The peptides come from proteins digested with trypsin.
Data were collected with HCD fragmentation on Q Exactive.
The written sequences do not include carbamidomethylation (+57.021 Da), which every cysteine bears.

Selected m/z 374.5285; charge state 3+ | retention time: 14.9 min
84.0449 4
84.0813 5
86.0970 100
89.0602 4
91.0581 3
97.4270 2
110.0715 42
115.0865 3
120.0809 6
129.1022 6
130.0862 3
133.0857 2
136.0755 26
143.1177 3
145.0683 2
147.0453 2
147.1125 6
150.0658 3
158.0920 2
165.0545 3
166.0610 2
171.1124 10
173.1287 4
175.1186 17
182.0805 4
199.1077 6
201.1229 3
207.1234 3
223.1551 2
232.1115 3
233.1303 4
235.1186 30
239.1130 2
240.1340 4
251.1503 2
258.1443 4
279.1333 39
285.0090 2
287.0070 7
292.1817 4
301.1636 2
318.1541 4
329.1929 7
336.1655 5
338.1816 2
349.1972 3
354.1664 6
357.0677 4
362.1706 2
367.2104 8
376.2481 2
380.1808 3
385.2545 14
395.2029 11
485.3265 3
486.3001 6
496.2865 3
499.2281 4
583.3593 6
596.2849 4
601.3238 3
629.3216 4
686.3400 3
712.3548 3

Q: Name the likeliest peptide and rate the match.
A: LGSLHPHTPY
Match probability: 0.95
Not ruled out: none

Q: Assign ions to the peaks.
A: 86.0970 imm L/I | 110.0715 imm H | 136.0755 imm Y | 143.1177 a2 | 171.1124 b2 | 173.1287 SL-CO internal | 182.0805 y1 | 199.1077 TP internal | 201.1229 SL internal | 207.1234 HP-CO internal | 223.1551 LH-CO internal | 235.1186 HP internal | 239.1130 HT internal | 240.1340 b3-H2O | 251.1503 LH internal | 258.1443 b3 | 279.1333 y2 | 318.1541 PHT-H2O internal | 336.1655 PHT internal | 338.1816 SLH internal | 362.1706 y3-H2O | 380.1808 y3 | 395.2029 GSLH internal | 499.2281 y4-H2O | 596.2849 y5-H2O

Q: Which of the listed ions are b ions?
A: b2 and b3.